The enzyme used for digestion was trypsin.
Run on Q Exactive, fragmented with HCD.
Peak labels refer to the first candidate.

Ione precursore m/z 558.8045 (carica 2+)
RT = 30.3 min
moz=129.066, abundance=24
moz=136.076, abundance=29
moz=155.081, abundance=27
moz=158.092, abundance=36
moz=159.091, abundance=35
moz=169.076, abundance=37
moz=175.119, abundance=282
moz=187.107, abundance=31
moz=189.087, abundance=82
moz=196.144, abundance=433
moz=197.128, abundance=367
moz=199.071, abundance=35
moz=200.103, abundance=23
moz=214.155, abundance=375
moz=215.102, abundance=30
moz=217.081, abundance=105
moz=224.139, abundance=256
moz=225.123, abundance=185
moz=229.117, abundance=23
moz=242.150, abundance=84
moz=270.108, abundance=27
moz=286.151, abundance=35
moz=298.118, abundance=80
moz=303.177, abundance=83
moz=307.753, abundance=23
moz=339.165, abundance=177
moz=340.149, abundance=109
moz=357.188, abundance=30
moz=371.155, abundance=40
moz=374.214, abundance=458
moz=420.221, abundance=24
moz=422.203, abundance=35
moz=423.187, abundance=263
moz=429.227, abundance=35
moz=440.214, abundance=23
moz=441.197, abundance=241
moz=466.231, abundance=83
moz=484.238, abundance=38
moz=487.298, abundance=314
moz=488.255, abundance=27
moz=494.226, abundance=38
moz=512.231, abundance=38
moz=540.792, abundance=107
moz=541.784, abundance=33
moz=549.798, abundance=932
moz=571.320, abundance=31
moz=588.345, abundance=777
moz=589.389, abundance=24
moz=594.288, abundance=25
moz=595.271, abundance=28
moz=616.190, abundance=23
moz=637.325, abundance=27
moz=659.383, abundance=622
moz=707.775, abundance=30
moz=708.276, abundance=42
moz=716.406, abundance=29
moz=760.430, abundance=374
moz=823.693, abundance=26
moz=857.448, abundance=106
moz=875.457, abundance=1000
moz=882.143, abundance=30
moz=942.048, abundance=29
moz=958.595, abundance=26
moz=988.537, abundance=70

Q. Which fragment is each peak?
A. 175.119 (y1 +R), 303.177 (y2 +Q), 374.214 (y3 +A), 487.298 (y4 +I), 588.345 (y5 +T), 659.383 (y6 +A), 760.430 (y7 +T), 875.457 (y8 +D), 988.537 (y9 +L), 242.150 (b2 +QL), 158.092 (y1-NH3), 286.151 (y2-NH3), 357.188 (y3-NH3), 571.320 (y5-NH3), 857.448 (y8-H2O), 429.227 (y8-H2O(2+)), 224.139 (b2-H2O), 225.123 (b2-NH3), 339.165 (b3-H2O), 340.149 (b3-NH3), 440.214 (b4-H2O), 441.197 (b4-NH3), 512.231 (b5-NH3), 214.155 (a2), 549.798 (precursor-H2O(2+)), 189.087 (internal DT-CO), 199.071 (internal DT-H2O), 200.103 (internal AQ), 217.081 (internal DT), 229.117 (internal LD)

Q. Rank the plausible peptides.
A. QLDTATIAQR [almost certain]

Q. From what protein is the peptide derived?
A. Uncharacterized protein (THSYN_15395, A0A2K8U9C6), residues 79 to 88.

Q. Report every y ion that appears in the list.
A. y1, y2, y3, y4, y5, y6, y7, y8 and y9.

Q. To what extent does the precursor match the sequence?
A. The computed m/z is 558.8040; the error is therefore +0.9 ppm.